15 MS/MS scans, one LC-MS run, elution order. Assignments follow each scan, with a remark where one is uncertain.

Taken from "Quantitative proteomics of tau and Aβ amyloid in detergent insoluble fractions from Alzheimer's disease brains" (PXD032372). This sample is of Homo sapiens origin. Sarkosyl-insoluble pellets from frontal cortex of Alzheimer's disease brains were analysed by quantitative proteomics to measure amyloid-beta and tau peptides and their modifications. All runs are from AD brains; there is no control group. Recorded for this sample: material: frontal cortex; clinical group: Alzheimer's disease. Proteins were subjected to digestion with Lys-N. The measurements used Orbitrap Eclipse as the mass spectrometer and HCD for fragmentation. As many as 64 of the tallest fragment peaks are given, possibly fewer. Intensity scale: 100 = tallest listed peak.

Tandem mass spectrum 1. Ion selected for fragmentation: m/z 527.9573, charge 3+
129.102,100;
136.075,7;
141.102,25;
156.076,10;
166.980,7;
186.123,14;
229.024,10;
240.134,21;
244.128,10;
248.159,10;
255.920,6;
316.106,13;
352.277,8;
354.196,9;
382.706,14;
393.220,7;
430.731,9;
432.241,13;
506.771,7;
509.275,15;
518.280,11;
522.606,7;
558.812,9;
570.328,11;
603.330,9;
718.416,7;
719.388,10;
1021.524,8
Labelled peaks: y2 +KT = 248.159, y7 = 719.388, y10^2+ +HGV = 506.771, b1 +(+57.02)-K = 186.123, b5 = 570.328, b6^2+ +H = 354.196, b7^2+ +G = 382.706, b8^2+ +V = 432.241, b10^2+ +AT = 518.280, b12^2+ +VA = 603.330, b10-H2O^2+ = 509.275, b11-H2O^2+ = 558.812, int. GVVH = 393.220
Candidate peptides: {"(+57.02)-KEGVVHGVATVAEKT": "very low, 35%", "KE(+57.02)GVVHGVATVAEKT": "very low, 20%", "K(+57.02)EGVVHGVATVAEKT": "very low, 10%", "something unlisted": "very low, 35%"}

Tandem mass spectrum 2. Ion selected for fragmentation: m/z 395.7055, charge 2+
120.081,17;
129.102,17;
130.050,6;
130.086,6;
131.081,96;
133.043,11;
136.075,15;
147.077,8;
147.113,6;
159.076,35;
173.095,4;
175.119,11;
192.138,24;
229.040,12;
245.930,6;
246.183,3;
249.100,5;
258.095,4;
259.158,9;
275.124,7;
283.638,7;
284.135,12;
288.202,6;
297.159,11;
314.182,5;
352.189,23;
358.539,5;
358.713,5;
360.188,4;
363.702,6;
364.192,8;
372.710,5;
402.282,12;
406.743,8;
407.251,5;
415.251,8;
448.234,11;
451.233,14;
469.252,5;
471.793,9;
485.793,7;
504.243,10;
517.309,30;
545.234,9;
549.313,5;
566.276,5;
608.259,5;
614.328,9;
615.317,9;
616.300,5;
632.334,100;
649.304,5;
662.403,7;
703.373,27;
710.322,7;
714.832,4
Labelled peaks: y1 +K = 147.113, y2 +V = 246.183, y3 +R = 402.282, y4 +D = 517.309, y4^2+ = 259.158, y5 +D = 632.334, y6 +A = 703.373, y6^2+ = 352.189, b2 +SA = 159.076, b5 +DDR = 545.234, y1-H2O = 129.102, y1-NH3 = 130.086, y5-H2O = 614.328, y5-NH3 = 615.317, a2 = 131.081
Candidate peptides: {"SADDRVK": "high, 99%"}

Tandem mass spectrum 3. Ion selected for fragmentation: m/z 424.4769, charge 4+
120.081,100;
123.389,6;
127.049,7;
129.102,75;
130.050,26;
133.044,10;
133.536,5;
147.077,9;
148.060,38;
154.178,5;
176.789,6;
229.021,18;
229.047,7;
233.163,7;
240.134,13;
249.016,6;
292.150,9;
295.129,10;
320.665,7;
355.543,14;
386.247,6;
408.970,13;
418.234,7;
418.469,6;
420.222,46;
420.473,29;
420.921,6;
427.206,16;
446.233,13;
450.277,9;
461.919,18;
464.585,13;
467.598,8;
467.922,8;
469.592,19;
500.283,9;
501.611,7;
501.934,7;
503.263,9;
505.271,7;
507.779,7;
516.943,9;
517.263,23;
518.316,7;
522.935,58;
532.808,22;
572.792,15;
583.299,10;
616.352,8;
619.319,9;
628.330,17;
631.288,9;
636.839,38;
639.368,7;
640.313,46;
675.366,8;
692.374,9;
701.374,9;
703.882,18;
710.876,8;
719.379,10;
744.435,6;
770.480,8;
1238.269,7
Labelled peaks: y1 +E = 148.060, y2 +F = 295.129, y8^2+ = 532.808, y8^3+ = 355.543, y11^2+ +GID = 675.366, y12^2+ +G = 703.882, y12^3+ = 469.592, y13^3+ +C(+57.02) = 522.935, b6 = 631.288, b11^2+ = 636.839, b12^3+ +K = 467.598, y1-H2O = 130.050, b11-NH3^2+ = 628.330, b12-NH3^2+ = 692.374, precursor-NH3^4+ = 420.222, Imm-F = 120.081, Imm-C(cam) = 133.044, precursor-NH3^4+ isotope = 420.473
Candidate peptides: {"KC(+57.02)GGIDKR(+14.02)TIEKFE": "low, 55%", "KC(+57.02)GGIDK(+14.02)RTIEKFE": "very low, 20%", "KC(+57.02)GGIDKRTIE(+14.02)KFE": "very low, 5%", "something unlisted": "very low, 20%"}

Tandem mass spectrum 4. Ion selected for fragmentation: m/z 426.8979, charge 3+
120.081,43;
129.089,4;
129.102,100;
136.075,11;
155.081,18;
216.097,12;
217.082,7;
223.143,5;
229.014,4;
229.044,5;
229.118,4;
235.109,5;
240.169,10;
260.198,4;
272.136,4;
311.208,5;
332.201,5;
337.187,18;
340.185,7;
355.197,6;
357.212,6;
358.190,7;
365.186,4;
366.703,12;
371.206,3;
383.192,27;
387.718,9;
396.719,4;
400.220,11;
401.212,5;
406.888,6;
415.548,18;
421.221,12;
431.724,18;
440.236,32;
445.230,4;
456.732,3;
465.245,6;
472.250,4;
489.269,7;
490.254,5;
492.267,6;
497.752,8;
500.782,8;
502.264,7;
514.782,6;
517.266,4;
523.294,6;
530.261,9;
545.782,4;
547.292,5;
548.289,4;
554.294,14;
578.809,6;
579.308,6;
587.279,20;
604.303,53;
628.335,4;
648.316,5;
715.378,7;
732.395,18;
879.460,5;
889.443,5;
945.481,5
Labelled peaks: y4 = 489.269, y5 +D = 604.303, y6 +K = 732.395, y6^2+ = 366.703, y7 +F = 879.460, y7^2+ = 440.236, y8^2+ +D = 497.752, y9^2+ +L = 554.294, b3 +(+43.01)-KLD = 400.220, b4 +F = 547.292, b8^2+ = 523.294, y2-H2O = 216.097, y2-NH3 = 217.082, y4-NH3 = 472.250, y5-NH3 = 587.279, y6-NH3 = 715.378, y6-NH3^2+ = 358.190, y7-NH3^2+ = 431.724, y9-NH3^2+ = 545.782, b3-NH3 = 383.192, b4-NH3 = 530.261, b7-NH3^2+ = 465.245, b8-NH3^2+ = 514.782, b9-NH3^2+ = 578.809, precursor-NH3^3+ = 421.221, int. LD = 229.118, int. DR = 272.136, int. DRV = 371.206, Imm-F = 120.081, b9-NH3^2+ isotope = 579.308
Candidate peptides: {"(+43.01)-KLDFKDRVQS": "medium, 80%", "K(+43.01)LDFKDRVQS": "very low, 5%"}

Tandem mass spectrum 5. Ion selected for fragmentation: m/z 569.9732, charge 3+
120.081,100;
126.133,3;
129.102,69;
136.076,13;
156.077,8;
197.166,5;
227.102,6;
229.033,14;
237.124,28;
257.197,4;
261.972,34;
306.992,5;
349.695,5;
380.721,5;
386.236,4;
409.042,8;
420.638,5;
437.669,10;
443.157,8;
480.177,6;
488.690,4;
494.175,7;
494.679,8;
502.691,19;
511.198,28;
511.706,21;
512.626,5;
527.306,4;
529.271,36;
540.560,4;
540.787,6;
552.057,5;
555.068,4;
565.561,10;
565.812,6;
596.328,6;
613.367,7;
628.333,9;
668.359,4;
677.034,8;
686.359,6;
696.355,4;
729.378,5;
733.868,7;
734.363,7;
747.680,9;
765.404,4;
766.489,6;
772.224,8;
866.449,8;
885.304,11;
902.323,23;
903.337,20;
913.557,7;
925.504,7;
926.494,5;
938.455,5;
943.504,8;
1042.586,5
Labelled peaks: y6 = 529.271, y7 +V = 628.333, y8 +H = 765.404, y9 +T = 866.449, y15^2+ = 733.868, b4 = 386.236, b7 +LDN(+0.98) = 729.378, b9 +IT = 943.504, b10^2+ +H = 540.787, y1-H2O = 129.102, y14-H2O^2+ = 696.355, b9-H2O = 925.504, b9-NH3 = 926.494, y15^2+ isotope = 734.363
Candidate peptides: {"KIGSLDN(+0.98)ITHVPGGGNK": "fairly high, 85%", "something unlisted": "very low, 15%"}

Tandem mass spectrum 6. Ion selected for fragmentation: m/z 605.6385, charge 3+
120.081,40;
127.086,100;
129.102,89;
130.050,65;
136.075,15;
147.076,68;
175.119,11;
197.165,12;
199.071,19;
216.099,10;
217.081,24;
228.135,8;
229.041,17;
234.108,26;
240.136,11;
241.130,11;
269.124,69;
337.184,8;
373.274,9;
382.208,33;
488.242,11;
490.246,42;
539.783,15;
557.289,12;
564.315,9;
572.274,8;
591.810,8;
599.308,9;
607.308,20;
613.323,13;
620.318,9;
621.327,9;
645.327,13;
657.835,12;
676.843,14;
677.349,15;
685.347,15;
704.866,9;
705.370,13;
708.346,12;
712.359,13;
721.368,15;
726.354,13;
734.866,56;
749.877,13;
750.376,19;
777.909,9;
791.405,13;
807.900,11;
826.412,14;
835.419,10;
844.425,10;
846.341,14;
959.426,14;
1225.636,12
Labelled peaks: y1 +Q = 147.076, y2 +S = 234.108, b2 +(+57.02)-PN = 269.124, b3 +I = 382.208, b11 = 1225.636, b11^2+ = 613.323, b12^2+ +Q = 677.349, b13^2+ +D = 734.866, b14^2+ +L = 791.405, y1-NH3 = 130.050, y2-H2O = 216.099, y2-NH3 = 217.081, y5-H2O = 572.274, y13-H2O^2+ = 708.346, b13-NH3^2+ = 726.354, b15-NH3^2+ = 826.412, a1 = 127.086, a2 = 241.130, int. NI = 228.135, Imm-F = 120.081
Candidate peptides: {"(+57.02)-PNIKIFSGSSHQDLSQ": "very low, 35%", "something unlisted": "medium, 65%"}

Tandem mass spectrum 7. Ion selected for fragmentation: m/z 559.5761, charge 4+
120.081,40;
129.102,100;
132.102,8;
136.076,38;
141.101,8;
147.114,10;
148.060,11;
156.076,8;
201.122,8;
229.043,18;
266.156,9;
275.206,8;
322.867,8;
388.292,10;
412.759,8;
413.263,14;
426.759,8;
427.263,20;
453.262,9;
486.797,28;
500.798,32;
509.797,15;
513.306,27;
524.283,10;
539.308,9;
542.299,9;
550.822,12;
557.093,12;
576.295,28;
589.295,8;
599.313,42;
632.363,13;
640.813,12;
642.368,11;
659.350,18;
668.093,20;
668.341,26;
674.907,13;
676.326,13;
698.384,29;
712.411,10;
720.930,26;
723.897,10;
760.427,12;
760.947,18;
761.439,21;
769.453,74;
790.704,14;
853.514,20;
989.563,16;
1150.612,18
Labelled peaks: y1 +K = 147.114, y2 +K = 275.206, y3 +I = 388.292, y5 +ED = 632.363, y6 +Q = 760.427, y12^2+ = 720.930, y13^2+ +P = 769.453, y13^3+ = 513.306, b4 = 427.263, b5 +N(+0.98) = 542.299, b6 +G = 599.313, b7 +V = 698.384, y1-H2O = 129.102, y12-NH3^2+ = 712.411, y13-NH3^2+ = 760.947, b3-H2O^2+ = 141.101, b5-H2O = 524.283
Candidate peptides: {"KGLQN(+0.98)GVPGLRLIQQEDIKK": "fairly high, 95%"}

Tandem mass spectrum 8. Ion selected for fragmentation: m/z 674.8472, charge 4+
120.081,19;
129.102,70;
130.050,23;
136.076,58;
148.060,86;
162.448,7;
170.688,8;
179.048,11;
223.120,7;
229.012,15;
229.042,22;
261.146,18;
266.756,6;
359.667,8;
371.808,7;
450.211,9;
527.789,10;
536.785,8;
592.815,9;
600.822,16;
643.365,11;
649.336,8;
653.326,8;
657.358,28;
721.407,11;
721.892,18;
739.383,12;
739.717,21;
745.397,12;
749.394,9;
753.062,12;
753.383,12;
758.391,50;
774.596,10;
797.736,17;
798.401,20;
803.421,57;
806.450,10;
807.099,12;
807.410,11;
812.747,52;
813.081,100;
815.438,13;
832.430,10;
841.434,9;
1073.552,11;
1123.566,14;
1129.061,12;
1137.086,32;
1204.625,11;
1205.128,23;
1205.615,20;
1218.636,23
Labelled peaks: y1 +E = 148.060, y2 +I = 261.146, b4^3+ = 162.448, b7 +SNE = 815.438, b9^2+ +KE = 536.785, b10^2+ +Q = 600.822, b11^2+ +L = 657.358, b14^2+ +QGL = 806.450, b19^3+ = 739.383, b20^2+ +G = 1137.086, b20^3+ = 758.391, b21^2+ +Y = 1218.636, b21^3+ = 812.747, y1-H2O = 130.050, b7-NH3 = 798.401, b9-H2O^2+ = 527.789, Imm-F = 120.081, Imm-Y = 136.076, b19^3+ isotope = 739.717, b21^3+ isotope = 813.081
Candidate peptides: {"KLSRSNEKEQLQGLN(+0.98)DRFAGYIE": "low, 50%", "KLSRSNEKEQLQ(+0.98)GLNDRFAGYIE": "very low, 30%", "KLSRSNEKEQLQGLNDRFAGYIE isolated at M+1": "very low, 5%", "something unlisted": "very low, 15%"}

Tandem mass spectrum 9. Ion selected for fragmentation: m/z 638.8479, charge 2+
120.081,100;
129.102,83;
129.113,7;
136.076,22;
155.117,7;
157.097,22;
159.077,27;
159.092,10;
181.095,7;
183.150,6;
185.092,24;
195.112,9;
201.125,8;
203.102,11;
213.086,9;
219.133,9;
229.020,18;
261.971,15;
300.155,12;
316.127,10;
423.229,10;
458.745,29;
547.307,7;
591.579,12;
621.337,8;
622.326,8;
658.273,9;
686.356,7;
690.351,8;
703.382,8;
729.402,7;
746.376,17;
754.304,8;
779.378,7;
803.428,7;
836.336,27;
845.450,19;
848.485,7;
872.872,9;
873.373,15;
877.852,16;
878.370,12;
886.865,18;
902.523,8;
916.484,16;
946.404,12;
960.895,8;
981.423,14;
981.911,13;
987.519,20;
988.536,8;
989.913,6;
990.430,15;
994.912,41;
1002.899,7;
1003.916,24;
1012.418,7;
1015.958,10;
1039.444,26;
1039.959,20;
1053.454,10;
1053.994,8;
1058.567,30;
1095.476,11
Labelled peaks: y2 +IS = 219.133, b7 = 746.376, b8 +V = 845.450, b8^2+ = 423.229, b9 +A = 916.484, b9^2+ = 458.745, b10 +A = 987.519, b11 +A = 1058.567, y2-H2O = 201.125, Imm-F = 120.081
Candidate peptides: {"KD(+57.02)FLAGGVAAAIS": "very low, 35%", "something unlisted": "medium, 65%"}

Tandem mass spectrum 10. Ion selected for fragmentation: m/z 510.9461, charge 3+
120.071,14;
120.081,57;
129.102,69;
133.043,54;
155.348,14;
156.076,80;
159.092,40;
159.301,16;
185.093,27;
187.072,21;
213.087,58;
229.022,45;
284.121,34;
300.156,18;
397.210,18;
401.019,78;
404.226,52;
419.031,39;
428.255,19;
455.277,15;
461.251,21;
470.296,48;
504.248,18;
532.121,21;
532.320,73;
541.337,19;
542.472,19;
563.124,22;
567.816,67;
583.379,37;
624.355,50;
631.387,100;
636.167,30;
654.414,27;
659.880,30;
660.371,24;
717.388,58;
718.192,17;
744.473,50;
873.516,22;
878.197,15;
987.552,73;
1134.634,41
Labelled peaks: y4 = 404.226, y5 +K = 532.320, y6 +V = 631.387, y7 +L = 744.473, y8 +E = 873.516, y9 +N = 987.552, y10 +F = 1134.634, y10^2+ = 567.816, y11^2+ +L = 624.355, y12^2+ +A = 659.880, y13^2+ +D = 717.388, b2 +PD = 213.087, b3 +A = 284.121, b4 +L = 397.210, y8-H2O^2+ = 428.255, a2 = 185.093, int. DA = 187.072, int. DAL = 300.156, int. ELVK = 470.296, int. LFNE = 504.248, Imm-F = 120.081
Candidate peptides: {"PDALFNELVKSRAA": "high, 99%"}

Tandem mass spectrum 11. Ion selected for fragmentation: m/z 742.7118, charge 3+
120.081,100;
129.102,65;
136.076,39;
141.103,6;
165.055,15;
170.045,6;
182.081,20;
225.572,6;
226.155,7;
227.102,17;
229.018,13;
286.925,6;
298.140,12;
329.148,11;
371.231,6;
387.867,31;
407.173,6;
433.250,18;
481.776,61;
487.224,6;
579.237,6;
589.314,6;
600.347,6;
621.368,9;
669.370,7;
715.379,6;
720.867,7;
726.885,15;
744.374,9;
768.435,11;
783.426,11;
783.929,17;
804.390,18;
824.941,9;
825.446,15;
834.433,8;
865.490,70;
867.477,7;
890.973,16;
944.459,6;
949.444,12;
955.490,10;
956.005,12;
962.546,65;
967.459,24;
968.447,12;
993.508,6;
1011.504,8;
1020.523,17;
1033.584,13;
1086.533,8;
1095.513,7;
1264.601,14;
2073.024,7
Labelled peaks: y5 = 621.368, y6 +F = 768.435, y7 +P = 865.490, y7^2+ = 433.250, y8 +P = 962.546, y8^2+ = 481.776, y9 +A = 1033.584, b3 +KIE = 371.231, b5 +C(+47.98)G = 579.237, b7 +PK = 804.390, b8 +Y = 967.459, b11 +PEA = 1264.601, b8-H2O = 949.444, int. PK = 226.155, int. PE = 227.102, int. PEA = 298.140, Imm-F = 120.081, Imm-Y = 136.076
Candidate peptides: {"KIEC(+47.98)GPKYPEAPPFVRFVT": "fairly high, 85%", "something unlisted": "very low, 15%"}

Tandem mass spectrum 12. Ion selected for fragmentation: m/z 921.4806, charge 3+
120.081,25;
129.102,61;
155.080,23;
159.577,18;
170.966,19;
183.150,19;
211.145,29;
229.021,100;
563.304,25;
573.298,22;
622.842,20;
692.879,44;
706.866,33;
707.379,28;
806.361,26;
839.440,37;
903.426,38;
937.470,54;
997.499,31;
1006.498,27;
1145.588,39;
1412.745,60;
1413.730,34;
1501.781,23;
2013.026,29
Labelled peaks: b12 = 1145.588, b12^2+ = 573.298, b15 +PGI = 1412.745, b15^2+ = 706.866, b18^2+ +PPA = 839.440, y2-H2O = 211.145, y15-H2O = 1501.781
Candidate peptides: {"KDAASSTKVDAAPGIPPAVESIQDSPLP isolated at M+1": "low, 60%", "something unlisted": "low, 40%"}

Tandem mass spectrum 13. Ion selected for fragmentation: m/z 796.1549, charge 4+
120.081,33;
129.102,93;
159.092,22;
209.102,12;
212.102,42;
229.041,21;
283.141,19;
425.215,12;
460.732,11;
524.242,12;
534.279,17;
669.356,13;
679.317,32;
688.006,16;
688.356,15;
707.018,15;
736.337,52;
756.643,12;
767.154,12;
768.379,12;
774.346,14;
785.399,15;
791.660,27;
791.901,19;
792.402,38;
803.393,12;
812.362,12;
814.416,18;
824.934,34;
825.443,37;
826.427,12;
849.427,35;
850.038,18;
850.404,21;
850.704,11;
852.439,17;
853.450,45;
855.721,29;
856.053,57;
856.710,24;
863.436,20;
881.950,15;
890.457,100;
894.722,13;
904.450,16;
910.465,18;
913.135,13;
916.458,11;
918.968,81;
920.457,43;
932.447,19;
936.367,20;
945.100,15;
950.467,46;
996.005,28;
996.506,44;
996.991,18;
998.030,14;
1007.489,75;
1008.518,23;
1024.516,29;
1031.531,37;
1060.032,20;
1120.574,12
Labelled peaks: y4 = 534.279, y6 +SD = 736.337, y7 +L = 849.427, y7^2+ = 425.215, y8 +A = 920.457, y8^2+ = 460.732, y9 +S = 1007.489, y10 +L = 1120.574, b2^2+ +KK = 129.102, b16^2+ = 824.934, b17^2+ +M = 890.457, b19^2+ +PN = 996.005, b20^2+ +A = 1031.531, y2-H2O = 209.102, b17-NH3^2+ = 881.950, precursor-H2O^4+ = 791.660, precursor-NH3^4+ = 791.901, int. PNA = 283.141, b16^2+ isotope = 825.443, b19^2+ isotope = 996.506
Candidate peptides: {"KKVADALTNAVAHVDDMPNALSALSDLH(+57.02)AH": "very low, 25%", "KKVADALTNAVAHVDDMPNALSALSDLHAH(+57.02)": "very low, 15%", "something unlisted": "low, 60%"}

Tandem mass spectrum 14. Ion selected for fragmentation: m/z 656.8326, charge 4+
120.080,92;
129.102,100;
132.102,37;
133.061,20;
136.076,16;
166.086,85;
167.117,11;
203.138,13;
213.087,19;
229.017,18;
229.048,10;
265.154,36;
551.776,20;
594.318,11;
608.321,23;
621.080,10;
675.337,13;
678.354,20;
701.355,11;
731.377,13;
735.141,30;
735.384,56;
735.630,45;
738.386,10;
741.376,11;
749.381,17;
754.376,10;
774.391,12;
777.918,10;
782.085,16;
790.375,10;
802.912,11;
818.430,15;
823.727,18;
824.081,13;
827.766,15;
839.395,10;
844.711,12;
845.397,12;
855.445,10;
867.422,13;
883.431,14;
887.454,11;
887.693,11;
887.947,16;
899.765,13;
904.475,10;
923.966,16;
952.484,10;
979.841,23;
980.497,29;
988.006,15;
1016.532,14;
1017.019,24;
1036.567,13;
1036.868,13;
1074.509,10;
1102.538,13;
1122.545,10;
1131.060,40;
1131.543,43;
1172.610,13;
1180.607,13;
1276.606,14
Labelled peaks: y1 +F = 166.086, y2 +V = 265.154, b11 = 1276.606, b14^2+ +KIS = 802.912, b15^2+ +E = 867.422, b16^2+ +L = 923.966, b17^2+ +G = 952.484, b18^2+ +A = 988.006, b21^2+ +GN(+0.98)G = 1102.538, b22^2+ +G = 1131.060, b22^3+ = 754.376, b22-NH3^2+ = 1122.545, Imm-F = 120.080
Candidate peptides: {"KVGELKDDDFEKISELGAGN(+0.98)GGVVF": "medium, 80%", "something unlisted": "very low, 20%"}

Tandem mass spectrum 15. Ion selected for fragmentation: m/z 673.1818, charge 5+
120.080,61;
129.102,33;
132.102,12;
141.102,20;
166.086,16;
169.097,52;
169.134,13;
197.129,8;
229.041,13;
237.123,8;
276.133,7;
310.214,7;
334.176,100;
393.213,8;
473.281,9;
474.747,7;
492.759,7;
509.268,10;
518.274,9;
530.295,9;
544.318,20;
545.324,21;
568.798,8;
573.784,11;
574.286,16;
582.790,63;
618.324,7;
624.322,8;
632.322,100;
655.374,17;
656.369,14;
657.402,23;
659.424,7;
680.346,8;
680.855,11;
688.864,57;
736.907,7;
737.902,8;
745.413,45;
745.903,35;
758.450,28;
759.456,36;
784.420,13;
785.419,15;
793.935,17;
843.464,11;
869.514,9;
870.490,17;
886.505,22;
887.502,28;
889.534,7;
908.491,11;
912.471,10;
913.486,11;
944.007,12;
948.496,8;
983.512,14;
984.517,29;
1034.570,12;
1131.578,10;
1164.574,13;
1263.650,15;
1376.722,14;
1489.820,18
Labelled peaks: y1 +I = 132.102, y13^2+ = 758.450, b9^2+ = 530.295, b11 +GF = 1263.650, b11^2+ = 632.322, b12 +I = 1376.722, b12^2+ = 688.864, b13 +L = 1489.820, b13^2+ = 745.413, y3-H2O = 334.176, b7-H2O = 887.502, b8-H2O = 984.517, b12-NH3^2+ = 680.346, b13-NH3^2+ = 736.907, int. KTY = 393.213, Imm-F = 120.080
Candidate peptides: {"KLKDWHPPGGFILGLWALIIMVFFKTYGI isolated at M+1": "low, 60%", "something unlisted": "low, 40%"}